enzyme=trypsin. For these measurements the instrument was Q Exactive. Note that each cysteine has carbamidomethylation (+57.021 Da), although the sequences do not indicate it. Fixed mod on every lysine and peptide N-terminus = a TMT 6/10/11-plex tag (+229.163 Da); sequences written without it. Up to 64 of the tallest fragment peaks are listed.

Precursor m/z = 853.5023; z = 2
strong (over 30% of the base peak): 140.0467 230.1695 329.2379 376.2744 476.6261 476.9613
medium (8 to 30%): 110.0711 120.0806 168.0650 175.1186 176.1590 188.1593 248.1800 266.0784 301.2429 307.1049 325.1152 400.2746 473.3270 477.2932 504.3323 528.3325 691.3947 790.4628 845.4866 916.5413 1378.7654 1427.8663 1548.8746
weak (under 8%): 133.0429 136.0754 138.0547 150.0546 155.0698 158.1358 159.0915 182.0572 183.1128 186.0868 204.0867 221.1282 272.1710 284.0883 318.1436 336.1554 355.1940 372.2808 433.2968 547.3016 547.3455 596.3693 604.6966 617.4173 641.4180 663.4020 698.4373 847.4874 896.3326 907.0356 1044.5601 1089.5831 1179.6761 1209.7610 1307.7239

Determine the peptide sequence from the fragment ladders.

The precursor appears at m/z 853.5023 with charge 2+; its neutral mass is 1704.990 Da.

y series from the C-terminal end, starting value H2O + H+ (19.018):
y1 376.2744: +357.2566 = K(+229.16)
y2 504.3323: +128.0579 = Q
y3 617.4173: +113.0850 = L/I
y? 916.5413: +299.1240 = an unassigned stretch
Beyond the last y ion, up to the whole peptide (MH+): 789.46 = an unassigned stretch

b series, read from the N-terminus, starting from a proton (1.007):
b1 329.2379: +328.2306 = V with the terminal +229.16
b2 400.2746: +71.0367 = A
b3 528.3325: +128.0579 = Q
b4 691.3947: +163.0622 = Y
b5 790.4628: +99.0681 = V
b6 847.4874: +57.0246 = G
b8 1089.5831: +242.0957 = a gap that fits N + Q (order open)
Step from the final b ion to the whole peptide (MH+ - H2O): 598.40 = an unassigned stretch

Partial sequence: VAQYVG[242.0957]LQK. Read L as L or I.

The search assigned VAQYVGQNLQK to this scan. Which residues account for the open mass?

242.0957 = QN (calculated 242.102)
Its calculated mass is 1704.993 Da, and the precursor gives 1704.990.

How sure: firm, 99%
Peaks accounted for:
136.0754	immonium Y
230.1695	intact tag
301.2429	a1
329.2379	b1
372.2808	a2
376.2744	y1
400.2746	b2
504.3323	y2
528.3325	b3
617.4173	y3
663.4020	a4
691.3947	b4
790.4628	b5
847.4874	b6
916.5413	y6
1089.5831	b8